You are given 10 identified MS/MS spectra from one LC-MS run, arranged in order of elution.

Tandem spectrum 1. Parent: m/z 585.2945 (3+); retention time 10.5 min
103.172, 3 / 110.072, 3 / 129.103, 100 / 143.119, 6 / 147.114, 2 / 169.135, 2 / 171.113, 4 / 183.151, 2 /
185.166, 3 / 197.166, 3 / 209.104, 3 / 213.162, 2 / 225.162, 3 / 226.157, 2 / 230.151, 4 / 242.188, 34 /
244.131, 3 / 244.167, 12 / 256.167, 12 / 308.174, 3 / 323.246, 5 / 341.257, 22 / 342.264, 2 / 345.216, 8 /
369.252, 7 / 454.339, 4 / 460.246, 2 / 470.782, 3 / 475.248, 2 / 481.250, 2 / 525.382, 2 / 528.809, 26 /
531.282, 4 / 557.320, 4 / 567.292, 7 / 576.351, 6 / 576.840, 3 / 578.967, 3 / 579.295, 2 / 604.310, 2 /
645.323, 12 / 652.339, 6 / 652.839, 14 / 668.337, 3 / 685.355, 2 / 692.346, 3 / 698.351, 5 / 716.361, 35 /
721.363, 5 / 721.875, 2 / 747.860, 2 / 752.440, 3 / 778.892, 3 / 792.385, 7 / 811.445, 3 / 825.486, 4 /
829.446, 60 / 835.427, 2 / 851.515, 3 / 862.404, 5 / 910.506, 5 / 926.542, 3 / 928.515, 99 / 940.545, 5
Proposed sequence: AVAEGTYQVHSHDIAR (high)
Mass error: +4.2 ppm | Share of listed intensity explained: 6% | Bonds covered: 4 of 15 | Protein: Anti-sigma-28 factor, FlgM (DEACI_2047, A0A8S0X1K0) | Residues whose order the peaks leave open: A1-V2, A3-E4, G5-V9, S11-R16
Peak annotations:
- 110.072: Imm-H
- 143.119: a2
- 171.113: b2
- 579.295: prec-H2O³⁺
- 604.310: y10-H2O²⁺
- 692.346: y12²⁺
- 698.351: y6
- 747.860: y13-H2O²⁺
- 792.385: y14²⁺
- 835.427: y7
Probable co-eluting peptide: LKVLANADTPK (2+), giving y1 147.114, b2 242.188, y2 244.167, b3 341.257, y3 345.216, b4 454.339, y5 531.282, y6 645.323, y7 716.361, b8 825.486, y8 829.446, y9 928.515

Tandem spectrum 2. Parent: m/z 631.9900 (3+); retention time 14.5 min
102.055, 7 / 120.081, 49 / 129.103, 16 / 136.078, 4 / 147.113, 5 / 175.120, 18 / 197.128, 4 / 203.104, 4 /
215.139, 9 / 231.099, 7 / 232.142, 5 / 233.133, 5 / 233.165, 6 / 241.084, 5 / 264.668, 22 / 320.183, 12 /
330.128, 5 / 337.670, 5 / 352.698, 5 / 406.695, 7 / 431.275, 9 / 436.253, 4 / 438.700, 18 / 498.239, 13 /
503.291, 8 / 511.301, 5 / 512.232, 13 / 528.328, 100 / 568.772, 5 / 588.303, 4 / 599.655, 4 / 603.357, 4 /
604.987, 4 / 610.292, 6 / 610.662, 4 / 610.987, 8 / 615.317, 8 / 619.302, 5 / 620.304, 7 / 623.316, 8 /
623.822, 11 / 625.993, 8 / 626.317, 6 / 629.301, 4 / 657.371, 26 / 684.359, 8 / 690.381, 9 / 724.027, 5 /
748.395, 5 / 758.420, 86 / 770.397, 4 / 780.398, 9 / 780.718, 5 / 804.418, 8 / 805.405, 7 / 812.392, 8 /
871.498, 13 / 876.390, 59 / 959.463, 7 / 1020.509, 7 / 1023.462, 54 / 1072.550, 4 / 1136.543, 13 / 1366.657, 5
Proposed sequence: M[Oxidation]IRQESDFLTEPAGKR (very high)
Mass error: +3.5 ppm | Share of listed intensity explained: 73% | Bonds covered: 8 of 15 | Protein: Bifunctional enzyme IspD/IspF (ispDF, A0A8S0W1W6) | Residues whose order the peaks leave open: M1-E5, S6-D7, A13-K15
Peak annotations:
- 102.055: Imm-E
- 120.081: Imm-F
- 175.120: y1
- 197.128: b2-CH4SO
- 203.104: int. TE-CO
- 215.139: int. LT
- 231.099: int. TE
- 233.133: a2
- 264.668: y5²⁺
- 320.183: y6-H2O²⁺
- 337.670: b5²⁺
- 431.275: y4
- 436.253: y8²⁺
- 438.700: b7²⁺
- 511.301: y5-NH3
- 512.232: b8²⁺
- 528.328: y5
- 568.772: b9²⁺
- 610.292: b10-H2O²⁺
- 610.662: prec-CH4SO³⁺
- 619.302: b10²⁺
- 625.993: prec-H2O³⁺
- 626.317: prec-NH3³⁺
- 657.371: y6
- 758.420: y7
- 812.392: b7-CH4SO
- 871.498: y8
- 876.390: b7
- 959.463: b8-CH4SO
- 1023.462: b8
- 1072.550: b9-CH4SO
- 1136.543: b9

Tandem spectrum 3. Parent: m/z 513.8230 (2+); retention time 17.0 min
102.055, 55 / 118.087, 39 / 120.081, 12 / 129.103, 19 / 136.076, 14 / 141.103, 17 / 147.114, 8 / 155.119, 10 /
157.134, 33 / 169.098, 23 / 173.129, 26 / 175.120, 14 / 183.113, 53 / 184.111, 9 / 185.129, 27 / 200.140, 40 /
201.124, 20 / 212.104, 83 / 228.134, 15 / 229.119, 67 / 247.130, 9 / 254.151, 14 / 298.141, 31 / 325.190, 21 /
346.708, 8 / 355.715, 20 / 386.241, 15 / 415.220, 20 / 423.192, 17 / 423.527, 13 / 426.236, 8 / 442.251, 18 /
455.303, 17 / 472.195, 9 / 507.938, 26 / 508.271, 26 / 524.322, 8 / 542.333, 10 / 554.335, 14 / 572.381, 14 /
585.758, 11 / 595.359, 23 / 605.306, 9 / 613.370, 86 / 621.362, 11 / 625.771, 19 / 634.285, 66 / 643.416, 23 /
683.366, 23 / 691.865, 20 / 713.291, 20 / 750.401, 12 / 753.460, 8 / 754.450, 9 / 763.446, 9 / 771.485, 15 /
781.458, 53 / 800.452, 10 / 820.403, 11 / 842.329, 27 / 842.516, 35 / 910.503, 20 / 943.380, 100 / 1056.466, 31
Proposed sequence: ALAQAGVVGIK (high)
Mass error: +7.9 ppm | Share of listed intensity explained: 13% | Bonds covered: 5 of 10 | Protein: Carbamoyl phosphate synthase small chain (carA, A0A8S0W703) | Residues whose order the peaks leave open: A1-L2, G6-I10
Peak annotations:
- 129.103: y1-H2O
- 147.114: y1
- 157.134: a2
- 185.129: b2
- 386.241: y8²⁺
- 572.381: y6
- 643.416: y7
- 754.450: y8-NH3
- 771.485: y8
- 842.516: y9
Probable co-eluting peptide: NLKVSAPAEV (2+), giving y1 118.087, b2 228.134, y2 247.130, y4 415.220, b4 455.303, b5 542.333, b6 613.370, b8 781.458, y8 800.452, b9 910.503

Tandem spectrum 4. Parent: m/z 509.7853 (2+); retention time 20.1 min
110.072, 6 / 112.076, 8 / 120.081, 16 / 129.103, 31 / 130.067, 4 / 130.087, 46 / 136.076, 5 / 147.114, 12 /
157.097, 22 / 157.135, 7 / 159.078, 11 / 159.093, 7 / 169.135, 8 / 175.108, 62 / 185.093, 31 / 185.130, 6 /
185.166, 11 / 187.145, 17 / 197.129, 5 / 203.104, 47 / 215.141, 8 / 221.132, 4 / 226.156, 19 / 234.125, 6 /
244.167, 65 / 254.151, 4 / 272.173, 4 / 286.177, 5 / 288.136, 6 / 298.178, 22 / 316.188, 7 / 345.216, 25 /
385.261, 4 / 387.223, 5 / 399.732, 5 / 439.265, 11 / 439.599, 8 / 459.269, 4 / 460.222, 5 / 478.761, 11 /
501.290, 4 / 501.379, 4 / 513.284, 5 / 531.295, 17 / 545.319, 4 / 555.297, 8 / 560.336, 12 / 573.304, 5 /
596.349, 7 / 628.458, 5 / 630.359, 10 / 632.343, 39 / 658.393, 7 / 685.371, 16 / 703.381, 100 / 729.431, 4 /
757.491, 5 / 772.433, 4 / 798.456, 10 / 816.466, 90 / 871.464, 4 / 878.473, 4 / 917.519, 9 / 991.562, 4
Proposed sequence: TTLATWTPK (very high)
Mass error: +6.4 ppm | Share of listed intensity explained: 75% | Bonds covered: 8 of 8 | Protein: succinate dehydrogenase (DEACI_2530, A0A8S0X5Q6) | Residues whose order the peaks leave open: none
Peak annotations:
- 129.103: y1-H2O
- 130.087: y1-NH3
- 147.114: y1
- 157.135: int. LA-CO
- 159.093: Imm-W
- 175.108: a2
- 185.093: b2-H2O
- 185.130: int. LA
- 187.145: int. TL-CO
- 197.129: int. TL-H2O
- 203.104: b2
- 215.141: int. TL
- 226.156: y2-H2O
- 244.167: y2
- 286.177: int. TLA
- 288.136: int. TW
- 298.178: b3-H2O
- 316.188: b3
- 345.216: y3
- 387.223: b4
- 399.732: y7-H2O²⁺
- 460.222: int. ATWT
- 513.284: y4-H2O
- 531.295: y4
- 632.343: y5
- 685.371: y6-H2O
- 703.381: y6
- 798.456: y7-H2O
- 816.466: y7
- 917.519: y8

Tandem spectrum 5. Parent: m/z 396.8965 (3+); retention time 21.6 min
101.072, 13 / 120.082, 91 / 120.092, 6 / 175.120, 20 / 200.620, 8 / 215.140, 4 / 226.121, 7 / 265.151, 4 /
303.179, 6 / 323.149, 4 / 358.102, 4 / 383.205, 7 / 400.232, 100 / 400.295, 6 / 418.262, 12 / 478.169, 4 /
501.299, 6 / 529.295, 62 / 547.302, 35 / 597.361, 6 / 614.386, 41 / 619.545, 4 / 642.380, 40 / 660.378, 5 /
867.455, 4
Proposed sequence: RLMQIFPQR (very high)
Mass error: +6.7 ppm | Share of listed intensity explained: 88% | Bonds covered: 5 of 8 | Protein: Large ribosomal subunit protein uL13 (rplM, A0A8S0XVB5) | Residues whose order the peaks leave open: R1-Q4
Peak annotations:
- 101.072: Imm-Q
- 120.082: Imm-F
- 175.120: y1
- 200.620: y3²⁺
- 226.121: int. PQ
- 265.151: b4²⁺
- 303.179: y2
- 383.205: y3-NH3
- 400.232: y3
- 501.299: a4
- 529.295: b4
- 547.302: y4
- 614.386: a5
- 642.380: b5

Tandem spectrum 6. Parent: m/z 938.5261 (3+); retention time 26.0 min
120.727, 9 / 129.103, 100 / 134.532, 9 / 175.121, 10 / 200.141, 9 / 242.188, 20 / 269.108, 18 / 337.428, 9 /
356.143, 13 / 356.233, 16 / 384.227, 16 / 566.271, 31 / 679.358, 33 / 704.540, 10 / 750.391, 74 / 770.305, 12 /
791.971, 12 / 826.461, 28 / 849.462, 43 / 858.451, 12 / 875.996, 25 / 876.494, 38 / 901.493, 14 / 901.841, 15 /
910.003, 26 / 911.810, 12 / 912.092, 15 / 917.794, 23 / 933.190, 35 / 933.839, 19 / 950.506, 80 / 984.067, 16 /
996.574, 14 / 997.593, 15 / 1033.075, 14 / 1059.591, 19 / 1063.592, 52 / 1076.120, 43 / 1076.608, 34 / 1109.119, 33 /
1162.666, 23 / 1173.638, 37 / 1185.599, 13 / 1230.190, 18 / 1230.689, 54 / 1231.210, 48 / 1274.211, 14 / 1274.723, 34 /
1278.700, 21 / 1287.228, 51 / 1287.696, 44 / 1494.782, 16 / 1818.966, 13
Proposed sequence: IKNLEVNGKPVKDTDVLTVAINNYR (high)
Mass error: +4.2 ppm | Share of listed intensity explained: 39% | Bonds covered: 10 of 24 | Protein: Bacterial capsule synthesis protein PGA_cap YfkN (DEACI_0585, A0A8S0WNU7) | Residues whose order the peaks leave open: I1-K2, L4-D15, N22-Y24
Peak annotations:
- 175.121: y1
- 242.188: b2
- 356.233: b3
- 566.271: y4
- 679.358: y5
- 750.391: y6
- 826.461: b15²⁺
- 849.462: y7
- 875.996: b16²⁺
- 876.494: b16²⁺ 13C
- 950.506: y8
- 1059.591: b20-NH3²⁺
- 1063.592: y9
- 1076.608: b10-NH3
- 1162.666: y10
- 1230.190: b23-NH3²⁺

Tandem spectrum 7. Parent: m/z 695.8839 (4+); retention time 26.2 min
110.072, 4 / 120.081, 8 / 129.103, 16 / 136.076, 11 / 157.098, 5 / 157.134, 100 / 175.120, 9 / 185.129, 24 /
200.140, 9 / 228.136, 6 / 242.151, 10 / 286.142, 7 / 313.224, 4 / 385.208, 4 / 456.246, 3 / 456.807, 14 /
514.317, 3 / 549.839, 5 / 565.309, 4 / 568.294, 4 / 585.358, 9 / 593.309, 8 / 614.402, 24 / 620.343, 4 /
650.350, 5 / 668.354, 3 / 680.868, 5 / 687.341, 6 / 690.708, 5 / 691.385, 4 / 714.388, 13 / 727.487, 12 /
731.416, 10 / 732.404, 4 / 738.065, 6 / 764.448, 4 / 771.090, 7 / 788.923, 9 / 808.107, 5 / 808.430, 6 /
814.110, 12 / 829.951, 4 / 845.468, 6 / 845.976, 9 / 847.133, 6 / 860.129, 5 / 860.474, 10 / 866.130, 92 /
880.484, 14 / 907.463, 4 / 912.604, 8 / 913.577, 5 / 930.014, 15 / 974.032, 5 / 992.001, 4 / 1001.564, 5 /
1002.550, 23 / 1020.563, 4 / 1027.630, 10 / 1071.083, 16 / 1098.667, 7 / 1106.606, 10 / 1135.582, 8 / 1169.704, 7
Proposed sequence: AIGVEVAHGGSILDYEAADGKLPLTKR (very high)
Mass error: +7.1 ppm | Share of listed intensity explained: 75% | Bonds covered: 18 of 26 | Protein: Alcohol dehydrogenase (DEACI_1273, A0A8S0X475) | Residues whose order the peaks leave open: A1-I2, G10-I12, Y15-E16, G20-K21, P23-K26
Peak annotations:
- 110.072: Imm-H
- 129.103: int. GV-CO
- 136.076: Imm-Y
- 157.098: int. GV
- 157.134: a2
- 175.120: y1
- 185.129: b2
- 242.151: b3
- 286.142: int. GVE
- 385.208: int. GVEV
- 456.807: y8²⁺
- 514.317: y9²⁺
- 549.839: y10²⁺
- 585.358: y11²⁺
- 614.402: y5
- 691.385: prec-H2O⁴⁺
- 714.388: y20³⁺
- 727.487: y6
- 731.416: y13²⁺
- 738.065: y21³⁺
- 771.090: y22³⁺
- 788.923: y14²⁺
- 814.110: y23³⁺
- 845.468: y15²⁺
- 845.976: y15²⁺ 13C
- 847.133: y24³⁺
- 866.130: y25³⁺
- 912.604: y8
- 974.032: y18²⁺
- 1002.550: y19²⁺
- 1027.630: y9
- 1071.083: y20²⁺
- 1098.667: y10
- 1106.606: y21²⁺
- 1169.704: y11

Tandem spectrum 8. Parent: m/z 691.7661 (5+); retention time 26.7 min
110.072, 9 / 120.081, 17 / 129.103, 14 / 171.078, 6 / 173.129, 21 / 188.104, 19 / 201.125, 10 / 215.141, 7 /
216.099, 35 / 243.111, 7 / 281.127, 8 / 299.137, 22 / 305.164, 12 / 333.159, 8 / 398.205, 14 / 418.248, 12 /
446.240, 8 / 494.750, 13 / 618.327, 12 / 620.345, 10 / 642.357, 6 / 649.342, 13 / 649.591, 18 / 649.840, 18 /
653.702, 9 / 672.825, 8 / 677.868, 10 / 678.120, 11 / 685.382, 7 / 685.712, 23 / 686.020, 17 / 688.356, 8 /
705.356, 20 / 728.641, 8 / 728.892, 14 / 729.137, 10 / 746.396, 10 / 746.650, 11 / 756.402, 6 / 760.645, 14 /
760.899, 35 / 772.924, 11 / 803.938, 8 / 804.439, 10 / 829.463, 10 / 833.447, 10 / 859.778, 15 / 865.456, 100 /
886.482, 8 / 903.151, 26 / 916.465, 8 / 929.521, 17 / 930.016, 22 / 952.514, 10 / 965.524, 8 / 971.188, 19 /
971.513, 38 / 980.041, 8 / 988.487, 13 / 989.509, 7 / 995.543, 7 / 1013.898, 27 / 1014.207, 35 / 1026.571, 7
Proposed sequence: NTTVGAGFLPAHLRPIAGSLHANGNPWSGEREK (high)
Mass error: +8.3 ppm | Share of listed intensity explained: 42% | Bonds covered: 8 of 32 | Protein: 4Fe-4S ferredoxin-type, iron-sulphur binding domain protein (DEACI_0458, A0A8S0W6G6) | Residues whose order the peaks leave open: N1-T2, T3-A6, G7-F8, P10-H21, A22-N25, P26-W27, G29-K33
Peak annotations:
- 110.072: Imm-H
- 120.081: Imm-F
- 129.103: y1-H2O
- 188.104: a2
- 216.099: b2
- 243.111: int. ANG
- 299.137: b3-H2O
- 333.159: int. GAGF
- 398.205: b4-H2O
- 494.750: y8²⁺
- 618.327: y5
- 672.825: y12²⁺
- 688.356: prec-NH3⁵⁺
- 705.356: y6
- 865.456: y24³⁺
- 903.151: y25³⁺
- 971.188: y27³⁺
- 971.513: y27³⁺ 13C
- 988.487: y8

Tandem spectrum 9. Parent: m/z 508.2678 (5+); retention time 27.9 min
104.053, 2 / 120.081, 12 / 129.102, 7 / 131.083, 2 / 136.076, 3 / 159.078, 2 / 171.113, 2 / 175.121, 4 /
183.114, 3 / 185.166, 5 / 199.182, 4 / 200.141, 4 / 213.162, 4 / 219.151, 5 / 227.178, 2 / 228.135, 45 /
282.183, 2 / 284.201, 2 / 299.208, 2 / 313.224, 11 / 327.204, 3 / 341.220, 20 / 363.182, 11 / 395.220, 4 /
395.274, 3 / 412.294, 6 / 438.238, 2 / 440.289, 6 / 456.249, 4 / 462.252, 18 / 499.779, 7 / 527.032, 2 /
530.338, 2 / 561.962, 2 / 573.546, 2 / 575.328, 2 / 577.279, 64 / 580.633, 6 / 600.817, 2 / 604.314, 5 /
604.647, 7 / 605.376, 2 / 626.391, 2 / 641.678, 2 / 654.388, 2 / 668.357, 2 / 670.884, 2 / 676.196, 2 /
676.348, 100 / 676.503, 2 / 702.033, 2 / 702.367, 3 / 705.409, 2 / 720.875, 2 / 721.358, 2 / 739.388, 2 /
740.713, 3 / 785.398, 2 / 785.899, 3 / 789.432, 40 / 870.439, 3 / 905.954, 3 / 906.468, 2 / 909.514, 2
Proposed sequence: QVEVLSAAGLEHQHEGLASMFKR (high)
Mass error: +6.7 ppm | Share of listed intensity explained: 22% | Bonds covered: 10 of 22 | Protein: Dinitrogenase iron-molybdenum cofactor (DEACI_1028, A0A8S0Y279) | Residues whose order the peaks leave open: Q1-V2, E3-V4, L5-A7, G9-L10, H12-E15, G16-L17, S19-K22
Peak annotations:
- 104.053: Imm-M
- 120.081: Imm-F
- 175.121: y1
- 200.141: a2
- 228.135: b2
- 438.238: b4-H2O
- 456.249: b4
- 580.633: y15³⁺
- 604.314: y16³⁺
- 604.647: y16³⁺ 13C
- 668.357: y5
- 720.875: y12²⁺
- 739.388: y6
- 785.398: y13²⁺
- 870.439: y15²⁺
- 905.954: y16²⁺
- 909.514: y8
Probable co-eluting peptide: GGLLVDVGMR (2+), giving b4 341.220, y3 363.182, b5 440.289, y4 462.252, y5 577.279, b7 654.388, y6 676.348, y7 789.432

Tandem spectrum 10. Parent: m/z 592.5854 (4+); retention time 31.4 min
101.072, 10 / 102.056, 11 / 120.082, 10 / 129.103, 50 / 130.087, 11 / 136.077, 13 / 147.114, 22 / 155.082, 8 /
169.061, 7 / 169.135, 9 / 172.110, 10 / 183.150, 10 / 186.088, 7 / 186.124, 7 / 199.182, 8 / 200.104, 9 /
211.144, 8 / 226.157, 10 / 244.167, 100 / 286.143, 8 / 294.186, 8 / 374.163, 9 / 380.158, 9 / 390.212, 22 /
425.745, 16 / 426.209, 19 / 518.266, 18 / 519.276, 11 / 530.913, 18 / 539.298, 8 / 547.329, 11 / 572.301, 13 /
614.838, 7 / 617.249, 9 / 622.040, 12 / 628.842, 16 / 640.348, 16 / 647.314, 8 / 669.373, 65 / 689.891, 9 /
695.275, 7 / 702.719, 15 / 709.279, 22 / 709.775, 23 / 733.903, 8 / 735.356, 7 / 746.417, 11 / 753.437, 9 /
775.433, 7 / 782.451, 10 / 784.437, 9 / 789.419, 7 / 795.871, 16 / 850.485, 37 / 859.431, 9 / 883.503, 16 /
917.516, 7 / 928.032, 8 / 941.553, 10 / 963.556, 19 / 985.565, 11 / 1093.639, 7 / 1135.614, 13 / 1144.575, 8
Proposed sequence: QAASGYGKLLGDLPLTLPGRDPK (high)
Mass error: +7.0 ppm | Share of listed intensity explained: 48% | Bonds covered: 8 of 22 | Protein: DegT/DnrJ/EryC1/StrS aminotransferase family (DEACI_0259, A0A8S0VVJ4) | Residues whose order the peaks leave open: Q1-A2, A3-L10, G11-L13, P14-L15, P18-D21
Peak annotations:
- 101.072: a1
- 129.103: y1-H2O
- 130.087: y1-NH3
- 136.077: Imm-Y
- 147.114: y1
- 172.110: a2
- 200.104: b2
- 226.157: y2-H2O
- 244.167: y2
- 286.143: int. LGD
- 426.209: int. PGRD
- 547.329: y10²⁺
- 572.301: b12-H2O²⁺
- 628.842: b13-H2O²⁺
- 669.373: y6
- 689.891: y13²⁺
- 733.903: b15-H2O²⁺
- 782.451: y7
- 784.437: b16-H2O²⁺
- 859.431: b9-NH3
- 883.503: y8
- 1093.639: y10
- 1144.575: b12-NH3

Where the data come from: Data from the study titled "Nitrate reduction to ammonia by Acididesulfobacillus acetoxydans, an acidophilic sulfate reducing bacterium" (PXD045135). The analysed material came from Acididesulfobacillus acetoxydans. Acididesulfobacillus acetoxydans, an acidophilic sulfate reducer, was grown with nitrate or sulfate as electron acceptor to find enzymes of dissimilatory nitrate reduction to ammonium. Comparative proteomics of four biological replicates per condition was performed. Cleavage enzyme: trypsin. MS instrument: Orbitrap Exploris 480 | fragmentation: HCD.